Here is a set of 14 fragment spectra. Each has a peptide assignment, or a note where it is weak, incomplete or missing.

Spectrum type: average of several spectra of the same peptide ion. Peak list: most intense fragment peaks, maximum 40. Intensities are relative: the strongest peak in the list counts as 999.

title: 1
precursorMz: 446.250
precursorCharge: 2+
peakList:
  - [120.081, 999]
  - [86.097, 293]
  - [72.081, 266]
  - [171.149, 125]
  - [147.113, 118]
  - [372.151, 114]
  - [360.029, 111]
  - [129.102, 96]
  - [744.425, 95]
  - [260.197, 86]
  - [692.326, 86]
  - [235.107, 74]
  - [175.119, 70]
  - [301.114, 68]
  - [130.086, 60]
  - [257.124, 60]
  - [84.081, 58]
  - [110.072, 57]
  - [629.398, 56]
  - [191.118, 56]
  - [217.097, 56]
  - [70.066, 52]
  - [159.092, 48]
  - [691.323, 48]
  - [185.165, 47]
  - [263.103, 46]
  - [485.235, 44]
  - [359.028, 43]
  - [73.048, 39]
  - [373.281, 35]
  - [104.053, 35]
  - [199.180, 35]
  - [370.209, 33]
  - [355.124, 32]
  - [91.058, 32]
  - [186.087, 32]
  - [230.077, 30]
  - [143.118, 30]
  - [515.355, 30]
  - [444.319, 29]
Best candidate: FN(+0.98)NAAIIK
Probability correct: 99%
Also possible: none
Matched peaks: F immonium (120.081), L/I immonium (86.097), y1 (147.113), int. N(+0.98)NAA (372.151), y1-H2O (129.102), y7 (744.425), y2 (260.197), a2 (235.107), int. N(+0.98)NA (301.114), y1-NH3 (130.086), int. NAA (257.124), K-NH3 immonium (84.081), y6 (629.398), b2 (263.103), y3 (373.281), int. NAAI (370.209), int. NA (186.087), int. N(+0.98)N (230.077), y5 (515.355), y4 (444.319)

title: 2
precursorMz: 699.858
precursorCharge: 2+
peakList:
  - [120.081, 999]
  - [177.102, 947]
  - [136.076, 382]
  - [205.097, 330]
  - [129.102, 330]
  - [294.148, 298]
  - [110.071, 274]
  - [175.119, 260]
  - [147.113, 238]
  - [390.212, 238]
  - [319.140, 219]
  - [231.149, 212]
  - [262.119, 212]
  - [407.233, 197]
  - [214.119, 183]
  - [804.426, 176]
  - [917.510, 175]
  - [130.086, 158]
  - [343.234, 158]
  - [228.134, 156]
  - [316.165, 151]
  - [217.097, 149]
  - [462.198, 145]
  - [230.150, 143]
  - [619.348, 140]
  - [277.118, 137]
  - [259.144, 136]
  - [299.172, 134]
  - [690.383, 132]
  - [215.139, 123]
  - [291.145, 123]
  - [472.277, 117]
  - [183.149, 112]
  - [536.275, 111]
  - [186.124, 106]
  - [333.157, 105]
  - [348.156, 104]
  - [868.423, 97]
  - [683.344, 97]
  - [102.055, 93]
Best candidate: GFGGVLNAFELM(+15.99)K
Probability correct: 99%
Also possible: none
Matched peaks: F immonium (120.081), a2 (177.102), b2 (205.097), y1-H2O (129.102), y2 (294.148), y1 (147.113), b4 (319.140), b3 (262.119), y3 (407.233), int. GGV (214.119), y7-CH4SO (804.426), y8-CH4SO (917.510), y1-NH3 (130.086), y3-CH4SO (343.234), int. LN (228.134), int. NAFE (462.198), y2-CH4SO (230.150), y5-CH4SO (619.348), y2-NH3 (277.118), int. LNA (299.172), y6-CH4SO (690.383), a4 (291.145), y4-CH4SO (472.277), y4 (536.275), int. NAF (333.157), int. AFE (348.156), y7 (868.423), y5 (683.344), E immonium (102.055)

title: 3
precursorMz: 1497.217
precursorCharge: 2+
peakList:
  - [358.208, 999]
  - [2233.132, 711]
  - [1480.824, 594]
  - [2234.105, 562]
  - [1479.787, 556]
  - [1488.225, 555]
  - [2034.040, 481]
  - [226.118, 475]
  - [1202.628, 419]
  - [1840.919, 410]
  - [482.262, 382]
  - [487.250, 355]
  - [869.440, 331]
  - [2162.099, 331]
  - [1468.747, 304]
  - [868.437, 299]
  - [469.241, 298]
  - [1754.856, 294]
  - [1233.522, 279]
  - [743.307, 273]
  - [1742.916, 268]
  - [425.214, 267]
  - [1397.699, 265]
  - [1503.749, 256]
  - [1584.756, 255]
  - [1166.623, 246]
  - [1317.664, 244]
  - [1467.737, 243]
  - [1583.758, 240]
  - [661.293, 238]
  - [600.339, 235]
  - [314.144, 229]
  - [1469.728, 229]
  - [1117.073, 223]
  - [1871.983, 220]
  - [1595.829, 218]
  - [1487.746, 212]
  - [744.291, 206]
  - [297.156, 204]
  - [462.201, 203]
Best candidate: FPEGTSEEQIDKTVDDFINEVIEPNK
Probability correct: 60%
Also possible: none
Matched peaks: y3 (358.208), y10 (1202.628), y4 (487.250), y4-H2O (469.241), b11 (1233.522), y11 (1317.664), y5 (600.339)

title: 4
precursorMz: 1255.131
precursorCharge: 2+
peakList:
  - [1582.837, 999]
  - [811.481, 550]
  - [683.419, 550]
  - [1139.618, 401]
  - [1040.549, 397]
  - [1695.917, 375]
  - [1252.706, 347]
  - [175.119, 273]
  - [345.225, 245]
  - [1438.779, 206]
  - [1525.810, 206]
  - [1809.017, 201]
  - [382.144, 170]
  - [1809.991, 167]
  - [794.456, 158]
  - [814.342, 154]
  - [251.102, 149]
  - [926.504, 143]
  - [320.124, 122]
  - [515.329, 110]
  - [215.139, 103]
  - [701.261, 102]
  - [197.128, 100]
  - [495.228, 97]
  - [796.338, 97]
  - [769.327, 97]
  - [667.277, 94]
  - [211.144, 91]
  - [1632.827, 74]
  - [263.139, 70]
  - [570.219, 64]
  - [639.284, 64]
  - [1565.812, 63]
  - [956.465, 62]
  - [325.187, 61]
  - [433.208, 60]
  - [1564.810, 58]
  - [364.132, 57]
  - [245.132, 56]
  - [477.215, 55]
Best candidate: FGDSYMLIGSWLVNDQPAGIGIR
Probability correct: 99%
Also possible: none
Matched peaks: y15 (1582.837), y8 (811.481), y7 (683.419), y11 (1139.618), y10 (1040.549), y16 (1695.917), y12 (1252.706), y1 (175.119), y3 (345.225), y13 (1438.779), y14 (1525.810), y17 (1809.017), int. SYM (382.144), y17 iso1 (1809.991), y8-NH3 (794.456), b7 (814.342), int. SY (251.102), y9 (926.504), b3 (320.124), y5 (515.329), b6 (701.261), int. SYML (495.228), b7-H2O (796.338), b5 (570.219), y15-NH3 (1565.812), y15-H2O (1564.810), int. SYM-H2O (364.132), int. ML (245.132)

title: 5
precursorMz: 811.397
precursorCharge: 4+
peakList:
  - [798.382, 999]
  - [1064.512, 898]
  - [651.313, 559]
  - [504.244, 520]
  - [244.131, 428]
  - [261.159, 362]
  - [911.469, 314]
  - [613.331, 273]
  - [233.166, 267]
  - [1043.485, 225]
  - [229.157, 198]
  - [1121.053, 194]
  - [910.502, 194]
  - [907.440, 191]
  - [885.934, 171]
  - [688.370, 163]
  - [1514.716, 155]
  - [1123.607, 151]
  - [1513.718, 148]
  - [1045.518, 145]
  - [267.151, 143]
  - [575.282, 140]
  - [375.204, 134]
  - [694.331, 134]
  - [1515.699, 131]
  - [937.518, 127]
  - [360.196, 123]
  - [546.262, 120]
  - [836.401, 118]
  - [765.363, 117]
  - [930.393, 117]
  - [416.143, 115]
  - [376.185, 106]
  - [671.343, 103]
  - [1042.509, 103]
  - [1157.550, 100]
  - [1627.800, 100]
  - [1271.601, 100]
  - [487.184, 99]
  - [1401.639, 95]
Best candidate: FLNAEIIEDILDRTAAQDGDMIFFGADNK
Probability correct: 90%
Also possible: none
Matched peaks: y7 (798.382), y6 (651.313), y5 (504.244), y2-NH3 (244.131), b2 (261.159), y8 (911.469), a2 (233.166), b6 (688.370), b9 (1045.518), b5 (575.282), b3 (375.204), int. QDGD (416.143), y3 (376.185), b6-NH3 (671.343), y9 (1042.509), y10 (1157.550)

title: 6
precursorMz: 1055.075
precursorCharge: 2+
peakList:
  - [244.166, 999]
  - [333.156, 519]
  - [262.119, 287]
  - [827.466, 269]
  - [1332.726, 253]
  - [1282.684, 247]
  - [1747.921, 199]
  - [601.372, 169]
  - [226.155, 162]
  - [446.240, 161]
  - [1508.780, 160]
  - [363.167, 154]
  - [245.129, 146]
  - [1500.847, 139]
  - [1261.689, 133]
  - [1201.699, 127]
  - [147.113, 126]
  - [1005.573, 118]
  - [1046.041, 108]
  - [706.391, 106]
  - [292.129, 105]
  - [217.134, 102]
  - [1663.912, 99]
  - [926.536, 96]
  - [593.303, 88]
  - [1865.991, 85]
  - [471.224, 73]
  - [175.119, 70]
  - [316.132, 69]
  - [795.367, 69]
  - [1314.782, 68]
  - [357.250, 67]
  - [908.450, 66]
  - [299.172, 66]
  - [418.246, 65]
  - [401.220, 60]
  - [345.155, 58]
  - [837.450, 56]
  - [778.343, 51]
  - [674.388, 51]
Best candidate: FNALYGEIFKVPEPFIPK
Probability correct: 99%
Also possible: none
Matched peaks: y2 (244.166), b3 (333.156), b2 (262.119), y7 (827.466), b11 (1282.684), y5 (601.372), y2-H2O (226.155), b4 (446.240), b13 (1508.780), int. PF (245.129), y13 (1500.847), y10 (1201.699), y1 (147.113), int. PF-CO (217.134), y14 (1663.912), y8 (926.536), b16 (1865.991), int. PEPF (471.224), b3-NH3 (316.132), b7 (795.367), y11 (1314.782), y3 (357.250), b8 (908.450), int. NAL (299.172), a4 (418.246), b7-NH3 (778.343)

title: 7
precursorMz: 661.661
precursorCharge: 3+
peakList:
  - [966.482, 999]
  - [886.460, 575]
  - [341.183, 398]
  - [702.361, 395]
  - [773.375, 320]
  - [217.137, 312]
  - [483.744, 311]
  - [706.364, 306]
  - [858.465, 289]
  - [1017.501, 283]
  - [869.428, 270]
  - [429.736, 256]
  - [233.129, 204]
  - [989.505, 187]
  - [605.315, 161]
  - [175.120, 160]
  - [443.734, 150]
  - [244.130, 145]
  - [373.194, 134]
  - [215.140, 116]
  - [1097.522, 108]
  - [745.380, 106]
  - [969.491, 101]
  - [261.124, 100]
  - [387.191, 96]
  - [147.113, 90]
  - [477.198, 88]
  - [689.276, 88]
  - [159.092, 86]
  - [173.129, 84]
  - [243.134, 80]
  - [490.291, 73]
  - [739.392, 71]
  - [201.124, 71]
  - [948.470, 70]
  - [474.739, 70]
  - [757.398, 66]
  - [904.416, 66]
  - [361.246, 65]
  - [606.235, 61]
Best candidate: FGREPWLMPYTDETLK
Probability correct: 99%
Also possible: none
Matched peaks: y8 (966.482), b7 (886.460), b6 (773.375), y8^2 (483.744), y6 (706.364), a7 (858.465), b8 (1017.501), y7 (869.428), int. PY-CO (233.129), a8 (989.505), y5 (605.315), b7^2 (443.734), int. TL (215.140), y9 (1097.522), a6 (745.380), int. PY (261.124), b6^2 (387.191), y1 (147.113), int. PYTD (477.198), W immonium (159.092), y4 (490.291), y8-H2O (948.470), y8-H2O^2 (474.739), y3 (361.246), int. PYTDE (606.235)

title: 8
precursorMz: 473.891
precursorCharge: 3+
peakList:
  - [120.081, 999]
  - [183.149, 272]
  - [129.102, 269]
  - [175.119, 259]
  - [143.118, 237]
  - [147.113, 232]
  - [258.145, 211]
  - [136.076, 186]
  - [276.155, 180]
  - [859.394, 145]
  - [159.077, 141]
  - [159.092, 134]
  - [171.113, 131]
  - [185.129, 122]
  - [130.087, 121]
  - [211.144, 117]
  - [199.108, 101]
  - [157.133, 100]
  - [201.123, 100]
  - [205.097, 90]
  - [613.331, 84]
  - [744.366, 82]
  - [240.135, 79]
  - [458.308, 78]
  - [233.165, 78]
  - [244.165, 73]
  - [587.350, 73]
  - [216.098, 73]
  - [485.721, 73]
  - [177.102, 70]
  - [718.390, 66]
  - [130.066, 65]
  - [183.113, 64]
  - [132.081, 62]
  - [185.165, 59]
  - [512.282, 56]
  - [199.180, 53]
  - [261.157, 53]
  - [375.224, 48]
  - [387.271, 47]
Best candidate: FGINEN(+0.98)MTHVEK
Probability correct: 90%
Also possible: FGIN(+0.98)ENMTHVEK (prob. 10%)
Same sequence; the site is what is uncertain.
Matched peaks, taking the likeliest candidate: F immonium (120.081), y1-H2O (129.102), int. GI-CO (143.118), y1 (147.113), y2-H2O (258.145), y2 (276.155), y7 (859.394), int. GI (171.113), y1-NH3 (130.087), b2 (205.097), y5 (613.331), y6 (744.366), y8-H2O^2 (485.721), a2 (177.102), y2-NH3^2 (130.066), y4 (512.282), y3 (375.224)

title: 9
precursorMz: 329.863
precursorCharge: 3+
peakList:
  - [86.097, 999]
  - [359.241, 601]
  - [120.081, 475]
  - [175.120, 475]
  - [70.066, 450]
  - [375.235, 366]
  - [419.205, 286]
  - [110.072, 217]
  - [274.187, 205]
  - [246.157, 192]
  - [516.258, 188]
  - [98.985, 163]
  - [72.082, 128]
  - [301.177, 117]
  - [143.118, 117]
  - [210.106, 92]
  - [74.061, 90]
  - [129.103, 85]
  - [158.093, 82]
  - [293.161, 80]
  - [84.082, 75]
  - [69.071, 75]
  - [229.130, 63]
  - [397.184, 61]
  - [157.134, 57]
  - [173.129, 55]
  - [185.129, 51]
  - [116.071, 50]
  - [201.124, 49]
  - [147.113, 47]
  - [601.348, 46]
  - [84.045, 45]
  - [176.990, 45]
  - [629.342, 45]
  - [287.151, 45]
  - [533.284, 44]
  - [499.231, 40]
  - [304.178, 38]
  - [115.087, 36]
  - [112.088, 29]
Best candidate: FRDPILAR
Probability correct: 99%
Also possible: none
Matched peaks: L/I immonium (86.097), y3 (359.241), F immonium (120.081), y1 (175.120), P immonium (70.066), b3 (419.205), y2 (246.157), b4 (516.258), b3^2 (210.106), y1-NH3 (158.093), y2-NH3 (229.130), int. LA-CO (157.134), int. LA (185.129), a5 (601.348), b5 (629.342), b2-NH3 (287.151), b4-NH3 (499.231), b2 (304.178), R-NH3 immonium (112.088)

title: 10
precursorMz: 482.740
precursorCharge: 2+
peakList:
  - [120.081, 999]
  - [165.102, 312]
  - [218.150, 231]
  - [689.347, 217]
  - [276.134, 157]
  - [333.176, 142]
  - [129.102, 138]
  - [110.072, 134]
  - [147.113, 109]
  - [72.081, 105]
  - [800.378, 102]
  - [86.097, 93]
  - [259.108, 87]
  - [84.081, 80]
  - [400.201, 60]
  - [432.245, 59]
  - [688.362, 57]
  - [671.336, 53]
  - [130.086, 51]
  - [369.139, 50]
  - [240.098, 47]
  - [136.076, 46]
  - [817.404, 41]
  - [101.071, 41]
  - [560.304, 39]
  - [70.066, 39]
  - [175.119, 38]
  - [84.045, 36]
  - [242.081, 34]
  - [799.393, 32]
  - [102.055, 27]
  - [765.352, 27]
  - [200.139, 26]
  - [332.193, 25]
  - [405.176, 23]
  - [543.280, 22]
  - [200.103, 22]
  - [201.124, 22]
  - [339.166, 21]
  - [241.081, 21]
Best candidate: FQEQVN(+0.98)AK
Probability correct: 99%
Also possible: none
Matched peaks: F immonium (120.081), y2 (218.150), y6 (689.347), b2 (276.134), y3 (333.176), y1-H2O (129.102), y1 (147.113), V immonium (72.081), b2-NH3 (259.108), K-NH3 immonium (84.081), y7-H2O^2 (400.201), y4 (432.245), y6-H2O (671.336), y1-NH3 (130.086), y7 (817.404), Q immonium (101.071), y5 (560.304), E-H2O immonium (84.045), y7-H2O (799.393), E immonium (102.055), y2-H2O (200.139), b3 (405.176), y5-NH3 (543.280), y2-NH3 (201.124)

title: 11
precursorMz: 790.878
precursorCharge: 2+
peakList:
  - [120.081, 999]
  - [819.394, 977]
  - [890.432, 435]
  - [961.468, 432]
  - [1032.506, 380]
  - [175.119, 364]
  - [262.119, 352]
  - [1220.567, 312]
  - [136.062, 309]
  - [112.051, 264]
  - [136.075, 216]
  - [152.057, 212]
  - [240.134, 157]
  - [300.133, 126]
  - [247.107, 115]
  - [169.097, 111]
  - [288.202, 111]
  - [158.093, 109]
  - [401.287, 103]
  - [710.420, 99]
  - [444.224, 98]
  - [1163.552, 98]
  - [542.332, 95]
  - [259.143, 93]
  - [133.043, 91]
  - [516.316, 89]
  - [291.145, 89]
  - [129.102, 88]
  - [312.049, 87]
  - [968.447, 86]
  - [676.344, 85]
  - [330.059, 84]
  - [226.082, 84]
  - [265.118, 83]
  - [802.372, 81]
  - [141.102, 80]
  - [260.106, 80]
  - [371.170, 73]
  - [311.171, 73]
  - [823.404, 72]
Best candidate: GGFVGMAAAPSGASTGSR
Probability correct: 90%
Also possible: none
Matched peaks: F immonium (120.081), y9 (819.394), y10 (890.432), y11 (961.468), y12 (1032.506), y1 (175.119), b3 (262.119), y14 (1220.567), int. AAP (240.134), int. AP (169.097), y1-NH3 (158.093), y13 (1163.552), y9-NH3 (802.372), int. AP-CO (141.102), int. GMA (260.106), int. AAAP (311.171)

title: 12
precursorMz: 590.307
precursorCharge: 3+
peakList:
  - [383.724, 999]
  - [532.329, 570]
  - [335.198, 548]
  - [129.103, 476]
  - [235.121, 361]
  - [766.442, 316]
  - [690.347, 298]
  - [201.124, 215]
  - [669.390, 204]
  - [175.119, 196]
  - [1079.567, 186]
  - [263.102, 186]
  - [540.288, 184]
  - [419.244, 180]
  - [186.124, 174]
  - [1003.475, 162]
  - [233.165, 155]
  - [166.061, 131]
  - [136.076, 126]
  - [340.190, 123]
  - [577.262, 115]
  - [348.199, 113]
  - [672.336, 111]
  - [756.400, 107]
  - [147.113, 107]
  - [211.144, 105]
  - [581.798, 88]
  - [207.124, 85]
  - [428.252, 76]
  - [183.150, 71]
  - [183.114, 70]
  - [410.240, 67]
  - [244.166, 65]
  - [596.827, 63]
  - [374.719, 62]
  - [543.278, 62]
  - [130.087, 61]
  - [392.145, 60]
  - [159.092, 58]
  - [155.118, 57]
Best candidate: FDEGKLPTDPHLMLR
Probability correct: 99%
Also possible: none
Matched peaks: y6^2 (383.724), y4 (532.329), y5^2 (335.198), int. PH (235.121), y6 (766.442), b6 (690.347), y5 (669.390), y1 (175.119), y9 (1079.567), b2 (263.102), y9^2 (540.288), y3 (419.244), int. GK (186.124), b9 (1003.475), b5 (577.262), int. PHL (348.199), b6-H2O (672.336), int. LP (211.144), int. PH-CO (207.124), int. EGKL (428.252), int. LP-CO (183.150), y10^2 (596.827), b3 (392.145)

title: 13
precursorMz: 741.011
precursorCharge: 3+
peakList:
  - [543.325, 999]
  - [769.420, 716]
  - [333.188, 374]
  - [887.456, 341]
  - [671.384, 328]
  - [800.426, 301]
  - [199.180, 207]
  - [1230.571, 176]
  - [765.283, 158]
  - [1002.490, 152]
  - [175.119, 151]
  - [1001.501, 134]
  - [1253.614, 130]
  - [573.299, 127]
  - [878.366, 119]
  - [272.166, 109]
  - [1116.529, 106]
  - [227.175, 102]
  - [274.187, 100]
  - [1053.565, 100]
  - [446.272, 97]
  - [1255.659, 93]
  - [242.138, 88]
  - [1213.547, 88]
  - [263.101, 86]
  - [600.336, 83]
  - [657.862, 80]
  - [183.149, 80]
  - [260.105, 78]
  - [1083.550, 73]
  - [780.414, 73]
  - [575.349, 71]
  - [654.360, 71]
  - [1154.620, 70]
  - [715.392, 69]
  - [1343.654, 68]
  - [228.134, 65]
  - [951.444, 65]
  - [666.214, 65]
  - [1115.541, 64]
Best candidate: FDGN(+0.98)AC(+57.02)VLLNN(+0.98)NSEQPIGTR
Probability correct: 40%
Also possible: FDGN(+0.98)AC(+57.02)VLLNNN(+0.98)SEQPIGTR (prob. 30%); FDGN(+0.98)AC(+57.02)VLLN(+0.98)NNSEQPIGTR (prob. 25%)
Same sequence; the site is what is uncertain.
Matched peaks, taking the likeliest candidate: y5 (543.325), y3 (333.188), y8 (887.456), y6 (671.384), y7 (800.426), int. LL-CO (199.180), y11 (1230.571), b7 (765.283), y9 iso1 (1002.490), y1 (175.119), y9 (1001.501), b8 (878.366), y5^2 (272.166), y10 (1116.529), int. LL (227.175), y4 (446.272), y11-NH3 (1213.547), b2 (263.101), int. C(+57.02)V (260.105), y6-NH3 (654.360), y12 (1343.654), int. LN (228.134), b6 (666.214)

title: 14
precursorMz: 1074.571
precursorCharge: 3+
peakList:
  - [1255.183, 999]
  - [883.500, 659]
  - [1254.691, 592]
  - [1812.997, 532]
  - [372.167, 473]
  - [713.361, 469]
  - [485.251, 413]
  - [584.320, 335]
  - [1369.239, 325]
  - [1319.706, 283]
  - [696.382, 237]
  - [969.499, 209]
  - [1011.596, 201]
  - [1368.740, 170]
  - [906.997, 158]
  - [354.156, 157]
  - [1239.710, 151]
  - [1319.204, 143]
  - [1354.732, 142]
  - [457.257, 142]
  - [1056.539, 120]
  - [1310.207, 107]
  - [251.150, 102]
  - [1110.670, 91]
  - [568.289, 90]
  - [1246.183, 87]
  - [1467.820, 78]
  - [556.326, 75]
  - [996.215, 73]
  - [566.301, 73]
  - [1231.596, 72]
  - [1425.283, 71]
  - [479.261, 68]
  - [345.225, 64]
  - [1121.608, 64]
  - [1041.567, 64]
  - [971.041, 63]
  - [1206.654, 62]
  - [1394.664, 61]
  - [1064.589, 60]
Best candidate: FSHLVEPGLN(+0.98)WKPTFIDEVKPVNVEAVR
Probability correct: 99%
Also possible: none
Matched peaks: y22^2 (1255.183), y8 (883.500), y16 (1812.997), b3 (372.167), b6 (713.361), b4 (485.251), b5 (584.320), y24^2 (1369.239), y23^2 (1319.706), y9 (1011.596), y16^2 (906.997), b3-H2O (354.156), y11 (1239.710), y12 (1354.732), a4 (457.257), b18^2 (1056.539), int. HL (251.150), y10 (1110.670), y22-H2O^2 (1246.183), y13 (1467.820), a5 (556.326), b5-H2O (566.301), int. HLVE (479.261), y3 (345.225), y19^2 (1121.608), y17^2 (971.041), y21^2 (1206.654)

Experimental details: Material from Escherichia coli was analysed. Fragmentation was carried out by HCD.